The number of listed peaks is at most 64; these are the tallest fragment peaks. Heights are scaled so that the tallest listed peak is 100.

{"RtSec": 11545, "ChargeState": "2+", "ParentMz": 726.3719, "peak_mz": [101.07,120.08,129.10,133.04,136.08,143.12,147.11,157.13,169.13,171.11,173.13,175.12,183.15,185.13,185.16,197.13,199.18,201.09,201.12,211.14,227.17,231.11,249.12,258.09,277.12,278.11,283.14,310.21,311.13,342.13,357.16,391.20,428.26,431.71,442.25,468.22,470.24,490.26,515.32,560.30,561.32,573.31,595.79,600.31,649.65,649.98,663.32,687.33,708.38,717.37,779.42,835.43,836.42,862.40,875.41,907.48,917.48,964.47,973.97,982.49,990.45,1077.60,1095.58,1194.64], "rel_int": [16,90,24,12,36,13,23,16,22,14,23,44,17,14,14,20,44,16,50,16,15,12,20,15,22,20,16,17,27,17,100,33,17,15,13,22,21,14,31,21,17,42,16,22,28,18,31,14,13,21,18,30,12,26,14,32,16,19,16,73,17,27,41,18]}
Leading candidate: C[+57.0215]PVIFFQGLQDK
Estimated confidence: low
Runners-up: C[+57.0215]PVLFFQGLQDK, low
Leucine and isoleucine cannot be told apart here.
Neutral mass: 1450.729 Da
Annotated peaks (top candidate): {"101.07": "immonium Q", "120.08": "immonium F", "129.10": "y1-H2O", "133.04": "a1", "147.11": "y1", "258.09": "b2", "310.21": "internal PVI", "357.16": "b3", "442.25": "a4", "470.24": "b4", "560.30": "y5", "835.43": "y7", "875.41": "b7-NH3", "982.49": "y8", "1095.58": "y9", "1194.64": "y10"}

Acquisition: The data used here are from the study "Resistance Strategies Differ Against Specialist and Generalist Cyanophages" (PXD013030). The sample: organism: Synechococcus; treatment: cyanophage infection. The peptides come from proteins digested with trypsin. Spectra from Q Exactive, fragmentation method HCD.